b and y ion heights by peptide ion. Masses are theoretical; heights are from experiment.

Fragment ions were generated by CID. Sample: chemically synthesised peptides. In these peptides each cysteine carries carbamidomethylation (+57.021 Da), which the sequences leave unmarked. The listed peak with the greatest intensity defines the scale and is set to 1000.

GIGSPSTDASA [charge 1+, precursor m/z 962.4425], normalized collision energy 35
412.219:20 "b5";
464.199:20 "y5";
499.251:40 "b6";
551.231:10 "y6";
600.299:40 "b7";
648.284:1000 "y7";
715.326:170 "b8";
735.316:160 "y8";
786.363:310 "b9";
792.337:370 "y9";
873.395:340 "b10";
905.421:10 "y10"

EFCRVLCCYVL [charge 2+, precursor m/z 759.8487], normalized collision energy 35
231.170:10 "y2";
394.234:20 "y3";
483.220:20 "b7^2";
541.778:80 "y8^2";
554.264:70 "y4";
563.236:50 "b8^2";
593.250:40 "b4";
621.793:80 "y9^2";
644.767:610 "b9^2";
692.318:40 "b5";
694.301:1000 "b10^2";
695.327:330 "y10^2";
714.295:140 "y5";
805.403:150 "b6";
827.379:20 "y6";
965.433:80 "b7";
1125.464:40 "b8";
1288.527:80 "b9"

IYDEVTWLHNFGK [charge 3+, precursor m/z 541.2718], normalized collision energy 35
277.155:100 "b2";
392.182:20 "b3";
451.238:30 "y7^2";
465.246:10 "y4";
501.761:40 "y8^2";
521.224:10 "b4";
551.296:30 "y9^2";
602.305:30 "y5";
615.817:80 "y10^2";
673.330:1000 "y11^2";
715.389:10 "y6";
754.862:500 "y12^2";
901.468:10 "y7";
1002.516:10 "y8"

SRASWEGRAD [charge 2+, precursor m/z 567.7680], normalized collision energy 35
205.082:40 "y2";
244.140:70 "b2";
315.178:20 "b3";
359.169:10 "b6^2";
361.183:10 "y3";
367.167:30 "y6^2";
402.210:70 "b4";
418.204:870 "y4";
465.731:1000 "b8^2";
501.249:470 "b9^2";
524.252:70 "y9^2";
547.247:160 "y5";
588.289:120 "b5";
717.331:840 "b6";
733.326:110 "y6";
774.353:80 "b7";
820.358:140 "y7";
891.396:370 "y8"

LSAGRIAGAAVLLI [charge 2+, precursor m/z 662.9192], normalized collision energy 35
245.186:90 "y2";
358.270:50 "y3";
434.754:10 "b10^2";
457.338:50 "y4";
484.288:310 "b11^2";
485.283:150 "b5";
498.832:40 "y10^2";
527.343:70 "y11^2";
528.376:80 "y5";
540.830:1000 "b12^2";
562.861:140 "y12^2";
597.372:970 "b13^2";
598.367:610 "b6";
599.413:40 "y6";
606.377:80 "y13^2";
669.404:50 "b7";
726.426:20 "b8";
727.471:30 "y8";
797.463:110 "b9";
868.500:120 "b10";
967.568:330 "b11";
1080.652:290 "b12";
1193.736:20 "b13"